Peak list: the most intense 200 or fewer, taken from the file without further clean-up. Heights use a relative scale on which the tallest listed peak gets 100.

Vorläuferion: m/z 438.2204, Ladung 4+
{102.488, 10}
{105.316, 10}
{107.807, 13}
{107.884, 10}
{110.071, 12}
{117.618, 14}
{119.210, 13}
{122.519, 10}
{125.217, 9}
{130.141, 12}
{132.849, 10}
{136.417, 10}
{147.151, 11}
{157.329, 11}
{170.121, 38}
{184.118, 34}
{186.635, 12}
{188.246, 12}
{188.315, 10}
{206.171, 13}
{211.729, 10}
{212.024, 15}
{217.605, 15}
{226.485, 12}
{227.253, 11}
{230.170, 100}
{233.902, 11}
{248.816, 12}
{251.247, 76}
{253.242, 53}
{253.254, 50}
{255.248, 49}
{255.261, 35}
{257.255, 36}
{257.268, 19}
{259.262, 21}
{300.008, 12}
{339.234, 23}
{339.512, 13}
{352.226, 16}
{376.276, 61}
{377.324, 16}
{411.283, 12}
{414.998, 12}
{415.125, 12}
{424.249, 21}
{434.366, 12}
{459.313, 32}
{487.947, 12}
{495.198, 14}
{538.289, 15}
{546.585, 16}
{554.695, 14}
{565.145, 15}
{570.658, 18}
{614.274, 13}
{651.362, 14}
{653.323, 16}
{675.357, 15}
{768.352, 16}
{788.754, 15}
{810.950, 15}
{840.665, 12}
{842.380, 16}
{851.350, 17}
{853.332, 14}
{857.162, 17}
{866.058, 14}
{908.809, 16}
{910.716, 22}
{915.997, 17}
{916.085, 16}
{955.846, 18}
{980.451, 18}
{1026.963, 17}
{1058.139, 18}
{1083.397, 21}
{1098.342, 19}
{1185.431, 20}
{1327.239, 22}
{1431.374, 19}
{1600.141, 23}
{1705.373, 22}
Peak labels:
y1: 376.276
b1^2: 184.118
b2: 424.249
b3: 538.289
b4: 653.323
b5: 768.352
b9^2: 614.274
y2-CH4SO: 459.313
a1: 339.234
imm. H: 110.071
intact tag: 230.170
tag reporter: 130.141
Top hit: (+229.16)-HGNDDRDTSM(+15.99)K(+229.16) (confidence 90%)
Modifications: a TMT 6/10/11-plex tag on the N-terminus, oxidation on M10 and a TMT 6/10/11-plex tag on K11 | Formula: C64[13C]8H118N20[15N]2O26S | Theoretical neutral mass: 1748.8517 Da | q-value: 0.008 | Order taken from the database: R6-S9

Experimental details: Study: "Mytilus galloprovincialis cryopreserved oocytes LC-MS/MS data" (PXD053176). The sample comes from Mytilus galloprovincialis. Experimental condition: material: oocytes; multiplexed conditions: seawater control, DMSO 1.5 M, ethylene glycol 1.5 M, each cryoprotectant with flash freezing or monitored slow freezing; fraction: 2. The digesting enzyme was trypsin. These spectra were measured on LTQ Orbitrap Elite.